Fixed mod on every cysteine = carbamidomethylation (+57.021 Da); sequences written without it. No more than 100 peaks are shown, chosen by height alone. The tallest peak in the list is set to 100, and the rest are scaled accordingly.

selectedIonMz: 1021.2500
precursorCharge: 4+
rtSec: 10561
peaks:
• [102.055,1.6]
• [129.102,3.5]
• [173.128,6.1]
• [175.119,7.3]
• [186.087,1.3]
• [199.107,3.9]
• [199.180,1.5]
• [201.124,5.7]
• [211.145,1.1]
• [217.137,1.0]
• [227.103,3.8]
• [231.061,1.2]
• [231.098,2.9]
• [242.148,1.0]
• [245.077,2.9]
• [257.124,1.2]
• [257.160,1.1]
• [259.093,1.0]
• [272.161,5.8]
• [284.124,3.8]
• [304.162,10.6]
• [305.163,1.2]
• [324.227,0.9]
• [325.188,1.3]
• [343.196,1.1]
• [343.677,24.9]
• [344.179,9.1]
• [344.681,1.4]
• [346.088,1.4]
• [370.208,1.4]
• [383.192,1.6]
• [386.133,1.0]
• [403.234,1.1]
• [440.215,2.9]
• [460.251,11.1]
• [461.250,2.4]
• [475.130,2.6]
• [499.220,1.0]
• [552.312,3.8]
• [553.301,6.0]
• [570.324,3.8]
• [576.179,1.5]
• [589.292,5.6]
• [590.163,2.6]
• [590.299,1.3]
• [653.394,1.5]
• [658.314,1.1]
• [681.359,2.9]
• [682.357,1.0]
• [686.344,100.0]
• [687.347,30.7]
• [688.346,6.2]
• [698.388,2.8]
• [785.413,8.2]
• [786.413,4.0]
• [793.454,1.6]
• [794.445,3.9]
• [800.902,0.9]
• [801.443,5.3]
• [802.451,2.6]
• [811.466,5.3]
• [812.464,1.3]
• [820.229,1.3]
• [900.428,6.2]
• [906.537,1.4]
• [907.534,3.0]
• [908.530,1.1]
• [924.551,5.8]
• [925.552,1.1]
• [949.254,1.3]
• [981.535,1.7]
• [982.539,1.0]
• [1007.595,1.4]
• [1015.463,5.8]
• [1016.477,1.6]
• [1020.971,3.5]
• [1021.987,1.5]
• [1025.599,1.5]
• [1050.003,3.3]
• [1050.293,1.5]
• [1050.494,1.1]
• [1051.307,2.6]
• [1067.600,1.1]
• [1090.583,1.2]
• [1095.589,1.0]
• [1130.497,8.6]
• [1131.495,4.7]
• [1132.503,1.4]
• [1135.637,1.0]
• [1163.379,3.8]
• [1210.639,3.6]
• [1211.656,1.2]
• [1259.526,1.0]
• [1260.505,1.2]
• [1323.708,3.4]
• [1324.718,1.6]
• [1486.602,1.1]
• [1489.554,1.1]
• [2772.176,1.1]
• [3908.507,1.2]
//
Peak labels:
  175.119 y1
  304.162 y2
  403.234 y3
  460.251 y4
  589.292 y5
  686.344 y6
  343.677 y6^2
  785.413 y7
  900.428 y8
  1015.463 y9
  1130.497 y10
  1259.526 y11
  201.124 b2
  272.161 b3
  343.196 b4
  570.324 b6
  698.388 b7
  811.466 b8
  924.551 b9
  1025.599 b10
  1067.600 b20^2
  325.188 b4-18
  440.215 b5-17
  552.312 b6-18
  553.301 b6-17
  681.359 b7-17
  793.454 b8-18
  794.445 b8-17
  906.537 b9-18
  907.534 b9-17
  1007.595 b10-18
  1135.637 b11-18
  173.128 a2
  186.087 int. AN
  199.107 int. PE-28
  211.145 int. PL
  227.103 int. PE
  231.061 int. DD
  231.098 int. TE
  242.148 int. LQ
  245.077 int. ED
  257.124 int. AAN
  257.160 int. QK
  284.124 int. PEG
  324.227 int. PLI
  344.179 int. LTE
  346.088 int. DDD
  370.208 int. LAAN
  383.192 int. VPEG
  475.130 int. EDDD
  102.055 imm E
  305.163 y2 iso1
  461.250 y4 iso1
  590.299 y5 iso1
  682.357 b7-17 iso1
  687.347 y6 iso1
  688.346 y6 iso2
  786.413 y7 iso1
  812.464 b8 iso1
  908.530 b9-17 iso1
  925.552 b9 iso1
  1131.495 y10 iso1
  1132.503 y10 iso2
Suggested sequence: SLAANLQLLTQGQSEQKPLILTEDDDEDDDVPEGVER at M+1
Match probability: 90%
Also possible: none found
PTMs: none | Theoretical neutral mass: 4079.9659 Da | Intensity explained: 84% | Protein's organism: Homo sapiens | Precursor neutral mass: 4080.971 Da (M+1 peak) | Order not shown by the fragments: S1-L2, N5-L6, Q11-I20, L21-D26

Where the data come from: This one is from Homo sapiens. Experimental condition: strain: MCF7; material: cell line. The proteins had been digested by trypsin. Ions fragmented via HCD.